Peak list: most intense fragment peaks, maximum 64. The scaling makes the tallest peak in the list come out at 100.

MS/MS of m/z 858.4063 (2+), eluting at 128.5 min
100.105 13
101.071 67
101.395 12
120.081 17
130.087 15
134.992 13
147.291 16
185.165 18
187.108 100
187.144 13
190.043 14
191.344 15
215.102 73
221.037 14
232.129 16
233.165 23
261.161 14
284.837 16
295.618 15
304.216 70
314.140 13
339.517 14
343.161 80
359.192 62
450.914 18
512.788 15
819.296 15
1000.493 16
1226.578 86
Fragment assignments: a2 (187.108), y10 (1226.578), b3 (343.161), b2 (215.102), Imm-Q (101.071), y3 (359.192), Imm-F (120.081), y1-NH3 (130.087)
Hits:
1) DVQFPENNWINPDK (90%)
Elemental formula: C77H110N20O25 | Matched intensity: 57% | Bond coverage: 4 of 13 | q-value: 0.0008 | From protein: DnaJ homolog subfamily A member 2 (DNAJA2, O60884) | Protein's organism: Homo sapiens | Observed mass: 1714.798 Da | Cleavage: one end was not made by the enzyme

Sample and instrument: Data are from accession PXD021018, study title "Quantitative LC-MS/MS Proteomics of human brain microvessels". The sample derives from Homo sapiens. The sample was digested using trypsin. Mass spectrometer: Q Exactive HF. Fragmentation method: HCD.